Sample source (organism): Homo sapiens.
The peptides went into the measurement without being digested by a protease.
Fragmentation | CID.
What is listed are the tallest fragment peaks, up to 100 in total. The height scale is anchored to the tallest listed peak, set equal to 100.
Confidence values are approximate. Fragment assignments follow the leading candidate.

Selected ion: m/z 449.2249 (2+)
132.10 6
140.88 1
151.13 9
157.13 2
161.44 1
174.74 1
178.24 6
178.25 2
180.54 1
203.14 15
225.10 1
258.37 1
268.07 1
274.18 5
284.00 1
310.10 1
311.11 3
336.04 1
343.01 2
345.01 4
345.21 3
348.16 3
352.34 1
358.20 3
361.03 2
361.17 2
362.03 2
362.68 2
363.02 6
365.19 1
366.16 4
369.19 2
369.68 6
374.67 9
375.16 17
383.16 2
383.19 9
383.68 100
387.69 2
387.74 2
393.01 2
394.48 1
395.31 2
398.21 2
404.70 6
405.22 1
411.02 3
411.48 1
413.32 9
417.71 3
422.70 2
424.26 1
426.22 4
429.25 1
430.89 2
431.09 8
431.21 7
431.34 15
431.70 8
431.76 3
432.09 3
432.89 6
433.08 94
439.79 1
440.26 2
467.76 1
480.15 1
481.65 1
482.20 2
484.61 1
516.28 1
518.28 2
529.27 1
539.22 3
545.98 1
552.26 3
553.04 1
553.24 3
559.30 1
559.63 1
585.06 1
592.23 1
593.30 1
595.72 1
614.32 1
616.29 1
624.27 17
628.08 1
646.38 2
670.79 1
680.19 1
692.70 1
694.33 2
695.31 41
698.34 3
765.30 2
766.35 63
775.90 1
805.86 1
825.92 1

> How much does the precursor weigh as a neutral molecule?
Result 896.435 Da; calc: (m/z − 1.00728) × 2.

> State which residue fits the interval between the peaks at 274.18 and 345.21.
The gap equals 71.03 and corresponds to alanine (A), which has a residue mass of 71.04.

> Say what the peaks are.
383.68 -> b8++, 766.35 -> b8, 695.31 -> b7, 624.27 -> b6, 375.16 -> b8-NH3++, 203.14 -> y2, 374.67 -> b8-H2O++, 132.10 -> y1, 274.18 -> y3, 345.21 -> y4, 348.16 -> b7++, 553.24 -> b5, 482.20 -> b4, 225.10 -> b2

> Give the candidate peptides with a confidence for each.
{"SHEQAAAAL": "confident, 98%"}

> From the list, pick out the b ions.
b2, b4, b5, b6, b7 and b8.

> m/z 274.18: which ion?
The identity of the m/z 274.18 peak is y3: the last 3 residues (AAL), charge 1+.